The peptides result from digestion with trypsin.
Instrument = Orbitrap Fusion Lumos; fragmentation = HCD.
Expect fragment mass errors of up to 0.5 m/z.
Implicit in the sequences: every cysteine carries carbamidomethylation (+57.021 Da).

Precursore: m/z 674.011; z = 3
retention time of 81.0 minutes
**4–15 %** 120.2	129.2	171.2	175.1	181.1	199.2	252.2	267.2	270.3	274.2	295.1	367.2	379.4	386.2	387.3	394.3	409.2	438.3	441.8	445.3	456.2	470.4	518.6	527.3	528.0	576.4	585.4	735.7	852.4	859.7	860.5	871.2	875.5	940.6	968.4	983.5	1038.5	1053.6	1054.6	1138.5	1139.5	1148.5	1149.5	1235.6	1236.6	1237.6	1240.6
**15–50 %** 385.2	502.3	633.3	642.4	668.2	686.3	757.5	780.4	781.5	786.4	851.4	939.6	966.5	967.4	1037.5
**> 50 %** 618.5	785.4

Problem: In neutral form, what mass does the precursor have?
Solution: The expression (m/z − 1.00728) × 3 evaluates to 2019.011 Da.

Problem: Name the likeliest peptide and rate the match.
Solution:
* EGRIETVPTADAFMDLVR 0.99

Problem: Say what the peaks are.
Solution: {"175.1": "y1", "274.2": "y2", "387.3": "y3", "438.3": "b4-H2O", "441.8": "b8^2", "456.2": "b4", "502.3": "y4", "576.4": "b11-H2O^2", "585.4": "b5 or b11^2", "618.5": "y11^2", "633.3": "y5", "686.3": "b6", "780.4": "y6", "781.5": "y6 13C", "785.4": "b7", "786.4": "b7 13C", "851.4": "y7", "852.4": "y7 13C", "966.5": "y8", "967.4": "y8 13C", "983.5": "b9", "1037.5": "y9", "1038.5": "y9 13C", "1054.6": "b10", "1138.5": "y10", "1139.5": "y10 13C", "1235.6": "y11", "1236.6": "y11 13C", "1240.6": "b12"}

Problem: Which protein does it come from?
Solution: Excitatory amino acid transporter 4 (Slc1a6, O35544), residues 163 to 180.

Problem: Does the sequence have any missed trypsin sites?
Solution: Uncut after R3; total 1.

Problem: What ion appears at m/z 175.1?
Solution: It is y1 at m/z 175.1: the last residue (R), charge 1+.